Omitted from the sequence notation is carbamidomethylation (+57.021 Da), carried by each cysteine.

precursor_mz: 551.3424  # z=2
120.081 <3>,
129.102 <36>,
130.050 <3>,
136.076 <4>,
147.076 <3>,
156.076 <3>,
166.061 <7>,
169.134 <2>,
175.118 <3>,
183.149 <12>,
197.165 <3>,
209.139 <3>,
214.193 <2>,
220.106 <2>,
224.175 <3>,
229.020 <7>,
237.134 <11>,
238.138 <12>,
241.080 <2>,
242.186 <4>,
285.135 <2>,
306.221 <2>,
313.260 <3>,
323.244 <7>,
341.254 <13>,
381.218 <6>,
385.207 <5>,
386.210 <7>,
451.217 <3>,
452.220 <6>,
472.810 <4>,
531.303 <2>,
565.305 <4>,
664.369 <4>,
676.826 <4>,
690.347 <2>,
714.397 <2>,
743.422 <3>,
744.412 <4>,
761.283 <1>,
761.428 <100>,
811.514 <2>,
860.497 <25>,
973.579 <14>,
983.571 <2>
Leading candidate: KLVPVGYGIR
Reliability: 99%
Modified residues: none
Calculated mass: 1100.6706 Da
Explained intensity: 53%
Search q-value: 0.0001
Protein: Elongation factor 1-delta (EEF1D, P29692)
Taxon: Homo sapiens
Measured neutral mass: 1100.670 Da
Order not shown by the fragments: P4-V5, G6-I9
Peak annotations:
| m/z | ion |
|---|---|
| 136.08 | imm. Y |
| 175.12 | y(1) |
| 214.19 | a(2) |
| 224.18 | b(2)-H2O |
| 242.19 | b(2) |
| 313.26 | a(3) |
| 323.24 | b(3)-H2O |
| 341.25 | b(3) |
| 381.22 | y(7)(2+) |
| 565.31 | y(5) |
| 761.43 | y(7) |
| 860.50 | y(8) |
| 973.58 | y(9) |

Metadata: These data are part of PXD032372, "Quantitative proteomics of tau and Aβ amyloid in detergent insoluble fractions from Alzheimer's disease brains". The sample material stems from Homo sapiens. Recorded for this sample: material: frontal cortex; clinical group: Alzheimer's disease. The sample was digested using Lys-N. The measurements used Orbitrap Eclipse as the mass spectrometer and HCD for fragmentation.